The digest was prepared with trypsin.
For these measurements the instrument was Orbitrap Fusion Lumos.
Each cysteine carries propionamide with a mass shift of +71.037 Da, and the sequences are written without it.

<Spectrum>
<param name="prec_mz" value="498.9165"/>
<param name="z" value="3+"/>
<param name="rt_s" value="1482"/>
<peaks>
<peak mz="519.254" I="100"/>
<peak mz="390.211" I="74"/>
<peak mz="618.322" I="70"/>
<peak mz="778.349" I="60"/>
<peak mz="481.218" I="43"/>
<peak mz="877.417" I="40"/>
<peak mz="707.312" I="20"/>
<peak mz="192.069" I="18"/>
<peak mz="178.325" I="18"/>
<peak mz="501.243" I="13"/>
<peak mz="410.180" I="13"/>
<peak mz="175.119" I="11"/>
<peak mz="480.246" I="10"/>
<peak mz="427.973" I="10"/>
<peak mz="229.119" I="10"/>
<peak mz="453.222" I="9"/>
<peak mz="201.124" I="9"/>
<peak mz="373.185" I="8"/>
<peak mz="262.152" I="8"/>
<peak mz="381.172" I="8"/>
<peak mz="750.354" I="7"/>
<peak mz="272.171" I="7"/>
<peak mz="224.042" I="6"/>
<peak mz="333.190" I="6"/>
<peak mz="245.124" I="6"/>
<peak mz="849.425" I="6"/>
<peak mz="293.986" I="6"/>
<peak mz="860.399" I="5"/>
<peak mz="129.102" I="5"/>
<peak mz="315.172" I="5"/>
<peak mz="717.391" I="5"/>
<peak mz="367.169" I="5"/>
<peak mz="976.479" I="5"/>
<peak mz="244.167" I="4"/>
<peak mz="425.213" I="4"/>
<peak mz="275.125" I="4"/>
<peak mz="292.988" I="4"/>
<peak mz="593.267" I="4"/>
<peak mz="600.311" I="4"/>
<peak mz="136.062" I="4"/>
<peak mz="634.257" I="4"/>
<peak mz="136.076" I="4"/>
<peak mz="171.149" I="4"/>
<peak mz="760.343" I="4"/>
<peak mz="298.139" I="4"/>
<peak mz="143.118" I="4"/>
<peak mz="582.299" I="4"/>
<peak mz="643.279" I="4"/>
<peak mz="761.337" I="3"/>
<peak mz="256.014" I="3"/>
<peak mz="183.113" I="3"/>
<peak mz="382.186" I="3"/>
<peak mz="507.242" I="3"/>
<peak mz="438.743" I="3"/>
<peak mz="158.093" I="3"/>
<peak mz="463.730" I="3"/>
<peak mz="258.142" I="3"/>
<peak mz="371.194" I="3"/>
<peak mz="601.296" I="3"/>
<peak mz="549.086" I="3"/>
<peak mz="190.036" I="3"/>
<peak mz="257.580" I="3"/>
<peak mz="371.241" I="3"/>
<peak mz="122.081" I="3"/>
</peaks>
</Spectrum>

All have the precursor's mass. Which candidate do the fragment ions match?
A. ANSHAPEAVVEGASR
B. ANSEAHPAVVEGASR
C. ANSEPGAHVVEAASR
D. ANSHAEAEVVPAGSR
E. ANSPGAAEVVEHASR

Choice A, ANSHAPEAVVEGASR. Matched b and y ions per candidate: 13 for A, 11 for B, 3 for C, 5 for D and 4 for E.

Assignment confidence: very strong, 99%
Matched peaks:
175.119  y1
262.152  y2
333.190  y3
390.211  y4
519.254  y5
618.322  y6
717.391  y7
410.180  b4
481.218  b5
707.312  b7
778.349  b8
877.417  b9
976.479  b10
373.185  y4-NH3
501.243  y5-H2O
600.311  y6-H2O
601.296  y6-NH3
760.343  b8-H2O
860.399  b9-NH3
158.093  a2
245.124  a3
382.186  a4
453.222  a5
750.354  a8
849.425  a9
201.124  int(VE-CO)
229.119  int(VE)
298.139  int(APE)